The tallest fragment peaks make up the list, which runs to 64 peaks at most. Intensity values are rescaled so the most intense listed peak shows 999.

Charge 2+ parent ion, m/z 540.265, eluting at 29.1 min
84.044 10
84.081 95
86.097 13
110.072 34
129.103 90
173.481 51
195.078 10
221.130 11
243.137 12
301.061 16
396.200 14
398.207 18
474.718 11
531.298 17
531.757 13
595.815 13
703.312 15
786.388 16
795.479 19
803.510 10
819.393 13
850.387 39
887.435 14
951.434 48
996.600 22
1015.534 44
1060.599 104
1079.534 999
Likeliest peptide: KTFGTM(+15.99)HEL
Match probability: 90%
Calculated mass: 1078.5117 Da | Bond coverage: 6 of 8 | Residues whose order the peaks leave open: G4-M6
Identified fragments:
84.044: immonium E-18
84.081: immonium K-17
86.097: immonium L/I
110.072: immonium H
243.137: y2-18
398.207: y3
474.718: b8^2+
531.757: parent-17^2+
703.312: y6
786.388: y7-64
819.393: b7
850.387: y7
887.435: y8-64
951.434: y8
1079.534: parent

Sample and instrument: Sample: Homo sapiens. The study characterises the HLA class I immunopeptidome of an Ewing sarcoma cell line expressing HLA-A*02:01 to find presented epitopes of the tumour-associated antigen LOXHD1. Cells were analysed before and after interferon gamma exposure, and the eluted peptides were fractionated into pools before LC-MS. Sample conditions: run type: fraction series; strain: SK-N-MC expressing HLA-A*02:01; material: cells; health: Ewing sarcoma; treatment: untreated; extract: HLA class I peptides (bb7.2 immunoprecipitation); fraction: 8. The peptides under study were measured in the absence of a protease digestion step. Instrument: Orbitrap Fusion.